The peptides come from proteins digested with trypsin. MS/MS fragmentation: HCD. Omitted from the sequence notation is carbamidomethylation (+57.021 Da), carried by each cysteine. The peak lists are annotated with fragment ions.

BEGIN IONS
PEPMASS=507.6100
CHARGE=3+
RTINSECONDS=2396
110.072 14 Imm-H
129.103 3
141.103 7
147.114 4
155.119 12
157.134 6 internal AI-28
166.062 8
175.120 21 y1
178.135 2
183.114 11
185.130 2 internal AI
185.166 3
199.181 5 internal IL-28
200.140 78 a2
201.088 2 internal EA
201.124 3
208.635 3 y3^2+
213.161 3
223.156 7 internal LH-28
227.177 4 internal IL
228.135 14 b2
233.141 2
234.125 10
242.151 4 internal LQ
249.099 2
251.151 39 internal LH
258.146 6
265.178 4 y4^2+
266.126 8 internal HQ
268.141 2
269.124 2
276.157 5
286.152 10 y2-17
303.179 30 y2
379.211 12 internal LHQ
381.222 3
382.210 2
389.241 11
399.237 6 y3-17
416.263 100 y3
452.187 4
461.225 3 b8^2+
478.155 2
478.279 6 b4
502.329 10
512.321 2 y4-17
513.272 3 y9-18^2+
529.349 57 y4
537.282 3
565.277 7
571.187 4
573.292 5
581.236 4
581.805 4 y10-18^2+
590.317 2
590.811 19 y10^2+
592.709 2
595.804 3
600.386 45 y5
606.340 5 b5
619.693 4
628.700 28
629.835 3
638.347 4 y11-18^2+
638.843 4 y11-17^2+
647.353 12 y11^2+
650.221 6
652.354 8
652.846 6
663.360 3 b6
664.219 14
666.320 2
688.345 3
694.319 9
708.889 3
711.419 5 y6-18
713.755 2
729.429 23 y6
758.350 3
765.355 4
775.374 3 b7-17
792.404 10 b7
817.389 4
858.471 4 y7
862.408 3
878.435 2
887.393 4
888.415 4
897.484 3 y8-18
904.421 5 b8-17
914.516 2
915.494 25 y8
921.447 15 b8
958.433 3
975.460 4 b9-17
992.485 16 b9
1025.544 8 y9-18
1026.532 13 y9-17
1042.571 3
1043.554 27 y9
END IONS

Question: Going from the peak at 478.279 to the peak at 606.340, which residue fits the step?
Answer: Difference 128.061, in line with glutamine (Q) (residue mass 128.059).

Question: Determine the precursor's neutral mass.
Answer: The calculation (m/z − 1.00728) × 3 returns 1519.808 Da.

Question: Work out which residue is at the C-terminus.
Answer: Arginine, R.

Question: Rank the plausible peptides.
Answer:
* NILHQGQ[Deamidated]EAILQR: 99%

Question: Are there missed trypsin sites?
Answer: None present.

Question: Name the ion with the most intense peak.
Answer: At m/z 416.263 the ion is y3, which denotes the last 3 residues (LQR), charge 1+.

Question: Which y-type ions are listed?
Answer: y1, y2, y3, y4, y5, y6, y7, y8, y9, y10 and y11.

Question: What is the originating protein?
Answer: m7GpppX diphosphatase (DCPS, Q96C86), residues 243 to 255.